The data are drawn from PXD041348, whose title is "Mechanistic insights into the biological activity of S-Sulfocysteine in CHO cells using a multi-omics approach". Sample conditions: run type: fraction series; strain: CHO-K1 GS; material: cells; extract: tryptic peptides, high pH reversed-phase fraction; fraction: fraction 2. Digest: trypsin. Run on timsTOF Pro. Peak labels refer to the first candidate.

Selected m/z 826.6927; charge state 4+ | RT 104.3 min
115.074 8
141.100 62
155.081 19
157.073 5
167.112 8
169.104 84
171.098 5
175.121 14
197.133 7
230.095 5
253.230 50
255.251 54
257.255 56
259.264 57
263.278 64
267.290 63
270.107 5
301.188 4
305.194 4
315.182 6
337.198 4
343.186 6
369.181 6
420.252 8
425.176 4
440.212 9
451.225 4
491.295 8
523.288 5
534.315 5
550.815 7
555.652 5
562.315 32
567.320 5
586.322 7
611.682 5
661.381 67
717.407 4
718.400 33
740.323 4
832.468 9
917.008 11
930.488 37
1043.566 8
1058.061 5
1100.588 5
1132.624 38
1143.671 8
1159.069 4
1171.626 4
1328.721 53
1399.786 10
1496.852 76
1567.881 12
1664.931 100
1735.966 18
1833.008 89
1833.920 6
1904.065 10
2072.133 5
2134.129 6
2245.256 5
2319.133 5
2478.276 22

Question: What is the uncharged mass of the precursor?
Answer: From (m/z − 1.00728) × 4 we get 3302.742 Da.

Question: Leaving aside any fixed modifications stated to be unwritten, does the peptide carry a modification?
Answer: The answer is yes: a TMTpro tag on the N-terminus and a TMTpro tag on K27.

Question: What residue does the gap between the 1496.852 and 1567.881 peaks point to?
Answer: Observed 71.029, residue mass 71.037, matched to alanine (A).

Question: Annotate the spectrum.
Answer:
y13: 1664.931
y15: 1833.008
y11: 1496.852
b4: 661.381
y7: 1132.624
b7: 930.488
b5: 718.400
b3: 562.315
int GP: 155.081
y14: 1735.966
y1: 175.121
y12: 1567.881
y15 2+: 917.008
y16: 1904.065
y10: 1399.786
b8: 1043.566
y13 3+: 555.652
b9: 1100.588
y15 3+: 611.682
y12 3+: 523.288
int GPD: 270.107
y19-H2O 2+: 1058.061
a3: 534.315
b10: 1171.626

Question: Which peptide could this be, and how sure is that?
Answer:
1. (tmtpro)-DAAVGPDLGAGGDAPAPAPAPVPTPDK(tmtpro)DR (confident)

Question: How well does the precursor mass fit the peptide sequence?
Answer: The error is +0.7 ppm, given a calculated m/z of 826.6921.